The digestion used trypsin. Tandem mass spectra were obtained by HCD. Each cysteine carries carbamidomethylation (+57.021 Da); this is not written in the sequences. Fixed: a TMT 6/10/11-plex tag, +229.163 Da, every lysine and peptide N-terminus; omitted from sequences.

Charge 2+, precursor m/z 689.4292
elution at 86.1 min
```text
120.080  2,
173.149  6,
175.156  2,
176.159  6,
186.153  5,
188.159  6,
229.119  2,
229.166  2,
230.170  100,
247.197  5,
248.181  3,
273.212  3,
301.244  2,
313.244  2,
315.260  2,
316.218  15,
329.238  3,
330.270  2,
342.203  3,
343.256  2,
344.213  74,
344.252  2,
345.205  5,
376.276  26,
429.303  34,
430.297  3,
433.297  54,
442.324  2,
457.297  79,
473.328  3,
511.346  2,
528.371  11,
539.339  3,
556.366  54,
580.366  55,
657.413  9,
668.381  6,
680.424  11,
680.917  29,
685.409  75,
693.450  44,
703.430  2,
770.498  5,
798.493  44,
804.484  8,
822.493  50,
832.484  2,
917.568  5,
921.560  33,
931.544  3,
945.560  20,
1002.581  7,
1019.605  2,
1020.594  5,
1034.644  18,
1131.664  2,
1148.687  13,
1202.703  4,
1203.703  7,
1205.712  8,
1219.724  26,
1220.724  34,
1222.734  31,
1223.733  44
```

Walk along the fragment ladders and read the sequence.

At charge 2+, a precursor m/z of 689.4292 gives a neutral mass of 1376.844 Da.

y ions, from the C-terminus, starting at water plus a proton (19.018):
y1 376.276: +357.258 = K(+229.16)
y2 433.297: +57.021 = G
y3 580.366: +147.069 = F
y4 693.450: +113.084 = L/I
y5 822.493: +129.043 = E
y6 921.560: +99.067 = V
y7 1034.644: +113.084 = L/I
Gap from the last y ion to MH+: 343.21 = N with the terminal +229.16

The b ladder begins at 1.007 (a proton) and is read from the N-terminus:
b1 344.213: +343.206 = N with the terminal +229.16
b2 457.297: +113.084 = L/I
b3 556.366: +99.069 = V
b4 685.409: +129.043 = E
b5 798.493: +113.084 = L/I
b6 945.560: +147.067 = F
b7 1002.581: +57.021 = G
The whole peptide (MH+ - H2O) lies 357.26 above the last b ion, matching K(+229.16)

Assigned peptide NLVELFGK, theoretical mass 1376.843 Da. The masses do not tell L from I, so that choice is not read from the ladders.

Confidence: confident
Labelled peaks: F immonium 120.080, VE internal 229.119, tag ion 230.170, a1 316.218, LVE internal 342.203, b1 344.213, y1 376.276, a2 429.303, y2 433.297, b2 457.297, a3 528.371, b3-17 539.339, b3 556.366, y3 580.366, a4 657.413, b4-17 668.381, p-18^2 680.424, p-17^2 680.917, b4 685.409, y4 693.450, a5 770.498, b5 798.493, y5-18 804.484, y5 822.493, a6 917.568, y6 921.560, b6 945.560, b7 1002.581, y7 1034.644